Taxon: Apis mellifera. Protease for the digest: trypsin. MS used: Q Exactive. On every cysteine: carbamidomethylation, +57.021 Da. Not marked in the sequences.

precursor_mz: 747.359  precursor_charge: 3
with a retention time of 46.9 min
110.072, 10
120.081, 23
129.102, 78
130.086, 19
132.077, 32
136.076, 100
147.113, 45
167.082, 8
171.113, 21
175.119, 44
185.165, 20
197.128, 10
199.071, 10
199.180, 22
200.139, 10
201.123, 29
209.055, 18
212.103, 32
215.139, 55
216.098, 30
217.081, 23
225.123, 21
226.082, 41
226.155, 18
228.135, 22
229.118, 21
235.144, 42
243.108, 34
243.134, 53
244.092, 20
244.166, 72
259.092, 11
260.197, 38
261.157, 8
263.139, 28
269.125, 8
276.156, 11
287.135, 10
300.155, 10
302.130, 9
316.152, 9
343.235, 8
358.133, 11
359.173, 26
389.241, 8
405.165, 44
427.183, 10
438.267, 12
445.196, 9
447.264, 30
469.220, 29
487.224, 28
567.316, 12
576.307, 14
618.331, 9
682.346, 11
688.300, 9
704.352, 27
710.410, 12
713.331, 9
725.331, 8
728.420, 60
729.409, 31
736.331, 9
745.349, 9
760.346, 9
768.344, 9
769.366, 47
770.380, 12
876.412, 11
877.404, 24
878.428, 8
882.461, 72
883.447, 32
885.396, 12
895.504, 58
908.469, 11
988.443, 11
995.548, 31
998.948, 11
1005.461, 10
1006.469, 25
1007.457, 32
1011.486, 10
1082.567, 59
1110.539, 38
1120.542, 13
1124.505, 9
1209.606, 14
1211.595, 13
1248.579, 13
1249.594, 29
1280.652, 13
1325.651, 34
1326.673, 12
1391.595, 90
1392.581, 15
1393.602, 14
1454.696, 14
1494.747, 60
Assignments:
147.11  y1
438.27  y3
567.32  y4
682.35  y5
769.37  y6
882.46  y7
995.55  y8
1082.57  y9
1211.60  y10
1325.65  y11
1454.70  y12
243.11  b2
358.13  b3
129.10  y1-H2O
130.09  y1-NH3
876.41  y15-H2O++
226.08  b2-NH3
768.34  b7-H2O
316.15  internal-DLS
136.08  imm(Y)
Peptide: NQDLSEVENESILSDEYKK (99%)
Theoretical neutral mass: 2239.0492 Da
Share of listed intensity explained: 27%
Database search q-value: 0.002
Species: Apis mellifera
Measured neutral mass: 2239.055 Da
Stretches of unproven order: N1-Q2, L4-V7, Y17-K18